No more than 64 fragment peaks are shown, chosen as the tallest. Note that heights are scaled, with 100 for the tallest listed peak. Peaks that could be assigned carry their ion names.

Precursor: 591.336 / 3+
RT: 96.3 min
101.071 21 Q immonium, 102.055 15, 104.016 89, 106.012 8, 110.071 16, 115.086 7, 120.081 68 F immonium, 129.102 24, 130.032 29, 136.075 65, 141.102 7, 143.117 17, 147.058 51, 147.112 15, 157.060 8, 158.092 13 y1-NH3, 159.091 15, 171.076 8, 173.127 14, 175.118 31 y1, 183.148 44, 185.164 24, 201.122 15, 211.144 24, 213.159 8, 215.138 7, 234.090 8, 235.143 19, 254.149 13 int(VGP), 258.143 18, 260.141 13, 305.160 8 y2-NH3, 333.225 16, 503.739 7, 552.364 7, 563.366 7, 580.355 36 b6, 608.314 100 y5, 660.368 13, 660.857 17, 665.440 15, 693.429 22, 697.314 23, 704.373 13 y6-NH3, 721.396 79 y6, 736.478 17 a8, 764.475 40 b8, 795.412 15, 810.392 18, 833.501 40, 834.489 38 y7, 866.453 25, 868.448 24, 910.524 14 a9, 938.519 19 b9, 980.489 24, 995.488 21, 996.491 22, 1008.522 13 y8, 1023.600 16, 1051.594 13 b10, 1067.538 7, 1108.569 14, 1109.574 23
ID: GRVGPLLAC(+71.04)IIGTQFR (prob. 40%)
Neutral mass: 1770.986 Da

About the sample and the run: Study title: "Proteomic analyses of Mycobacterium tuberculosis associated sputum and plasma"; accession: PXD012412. The study's record names Mycobacterium tuberculosis and Homo sapiens. Proteins digested by filter-aided sample preparation (FASP) with trypsin; shotgun LC-MS/MS on an Ultimate 3000 nano-LC coupled to a Q Exactive mass spectrometer, data-dependent acquisition. Sample conditions: extract: FASP tryptic digest. Protease used: trypsin. Measured on Q Exactive (HCD).